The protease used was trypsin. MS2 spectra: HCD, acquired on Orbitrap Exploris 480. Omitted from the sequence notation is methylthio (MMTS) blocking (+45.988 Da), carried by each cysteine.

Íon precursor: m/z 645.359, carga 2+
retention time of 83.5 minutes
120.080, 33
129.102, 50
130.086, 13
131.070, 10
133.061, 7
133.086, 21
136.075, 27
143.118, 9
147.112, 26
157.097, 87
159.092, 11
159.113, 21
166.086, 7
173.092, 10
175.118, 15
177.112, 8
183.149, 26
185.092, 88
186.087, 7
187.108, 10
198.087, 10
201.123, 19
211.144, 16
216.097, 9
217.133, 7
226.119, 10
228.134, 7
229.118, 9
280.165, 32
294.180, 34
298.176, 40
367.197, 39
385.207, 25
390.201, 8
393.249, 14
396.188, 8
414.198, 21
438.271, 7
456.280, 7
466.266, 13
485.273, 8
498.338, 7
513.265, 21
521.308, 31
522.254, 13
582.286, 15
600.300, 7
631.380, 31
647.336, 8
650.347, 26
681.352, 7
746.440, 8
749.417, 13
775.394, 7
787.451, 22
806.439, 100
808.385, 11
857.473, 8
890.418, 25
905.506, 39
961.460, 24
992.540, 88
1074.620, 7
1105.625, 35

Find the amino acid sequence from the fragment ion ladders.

Precursor neutral mass is 1288.703 Da (m/z 645.359, charge state 2+).

y ladder, starting at 19.018 for water plus a proton, read from the C-terminus:
y1 147.112: +128.094 = K
y2 294.180: +147.068 = F
y3 393.249: +99.069 = V
y ion 521.308: +128.059 = a mass that would fit Q, or A + G
y ion 650.347: +129.039 = E
y ion 749.417: +99.070 = V
y ion 806.439: +57.022 = G
y ion 905.506: +99.067 = V
y ion 992.540: +87.034 = S
y ion 1105.625: +113.085 = L/I
How far from the last y ion to MH+? 184.09 = a mass that would fit P + S

Beginning at a proton (1.007), read the b ions from the N-terminus:
b2 185.092: +184.085 = a mass that would fit P + S
b3 298.176: +113.084 = L/I
b4 385.207: +87.031 = S

Reading, N- to C-terminus: (184.085 Da)LSVGVE(128.059 Da)VFK (unresolved stretches are given as masses). L = Leu or Ile.

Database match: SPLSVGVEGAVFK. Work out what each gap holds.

The gap of 184.085 is SP, calculated 184.085.
The gap of 128.059 is GA, calculated 128.059.
Its calculated mass is 1288.703 Da, and the precursor gives 1288.703.

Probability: 99%
Assignments: F immonium at 120.080 | y1-H2O at 129.102 | y1-NH3 at 130.086 | y1 at 147.112 | a2 at 157.097 | internal SV-CO at 159.113 | internal PL-CO at 183.149 | b2 at 185.092 | internal SV at 187.108 | internal LS at 201.123 | internal PL at 211.144 | internal GAV at 228.134 | internal VE at 229.118 | b3-H2O at 280.165 | y2 at 294.180 | b3 at 298.176 | b4-H2O at 367.197 | b4 at 385.207 | y3 at 393.249 | b5-H2O at 466.266 | y5 at 521.308 | y6 at 650.347 | y7 at 749.417 | y8 at 806.439 | y9 at 905.506 | y10 at 992.540 | y11 at 1105.625